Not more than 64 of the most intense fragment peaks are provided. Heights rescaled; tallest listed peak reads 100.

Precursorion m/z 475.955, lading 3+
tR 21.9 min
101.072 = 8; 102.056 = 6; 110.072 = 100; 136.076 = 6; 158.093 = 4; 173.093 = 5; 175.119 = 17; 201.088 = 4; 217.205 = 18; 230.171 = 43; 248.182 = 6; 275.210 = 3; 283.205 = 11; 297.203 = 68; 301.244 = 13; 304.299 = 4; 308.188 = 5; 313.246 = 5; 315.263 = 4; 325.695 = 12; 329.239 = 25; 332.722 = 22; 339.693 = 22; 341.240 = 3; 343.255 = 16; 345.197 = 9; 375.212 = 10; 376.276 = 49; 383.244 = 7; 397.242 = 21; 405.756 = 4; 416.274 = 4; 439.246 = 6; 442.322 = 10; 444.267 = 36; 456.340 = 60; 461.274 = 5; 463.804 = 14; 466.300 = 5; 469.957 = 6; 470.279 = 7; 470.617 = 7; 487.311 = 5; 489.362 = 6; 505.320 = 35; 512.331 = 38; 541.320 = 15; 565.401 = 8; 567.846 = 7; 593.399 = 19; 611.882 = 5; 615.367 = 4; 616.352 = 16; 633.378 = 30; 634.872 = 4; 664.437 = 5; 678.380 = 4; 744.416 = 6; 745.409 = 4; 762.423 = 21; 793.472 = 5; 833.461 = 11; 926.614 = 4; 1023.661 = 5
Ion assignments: y1 (376.276); y2 (505.320); y3 (633.378); y4 (762.423); y5 (833.461); b1 (343.255); b2 (456.340); b3 (593.399); b3(2+) (297.203); b4 (664.437); b4(2+) (332.722); b5 (793.472); b5(2+) (397.242); b6(2+) (461.274); y2-H2O (487.311); y3-H2O (615.367); y3-NH3 (616.352); y3-H2O(2+) (308.188); y4-H2O (744.416); a1 (315.263); a3 (565.401); prec-H2O(3+) (469.957); prec-NH3(3+) (470.279); int AE-CO (173.093); int AE (201.088); Q immonium (101.072); E immonium (102.056); H immonium (110.072); cleaved tag (230.171); prec-NH3(3+) 13C (470.617)
Best match: (tmt)-ILHAEQEK(tmt)
Certainty: 0.99
Alternative assignments: none
PTMs: a TMT 6/10/11-plex tag on the N-terminus and a TMT 6/10/11-plex tag on K8; Bond coverage: 7 of 7; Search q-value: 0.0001; Taxon: Rattus norvegicus; Observed mass: 1424.843 Da; Order not shown by the fragments: none

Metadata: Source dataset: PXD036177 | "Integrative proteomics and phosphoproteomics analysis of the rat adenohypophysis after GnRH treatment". Biological source: Rattus norvegicus. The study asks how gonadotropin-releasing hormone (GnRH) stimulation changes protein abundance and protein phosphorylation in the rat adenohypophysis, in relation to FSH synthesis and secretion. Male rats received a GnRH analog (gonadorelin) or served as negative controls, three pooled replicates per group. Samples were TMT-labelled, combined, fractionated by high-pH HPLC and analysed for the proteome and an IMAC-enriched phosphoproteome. Sample details: material: adenohypophysis; multiplexed conditions: negative control and GnRH (gonadorelin) treated. Digestion: trypsin. Measured on Q Exactive HF (HCD).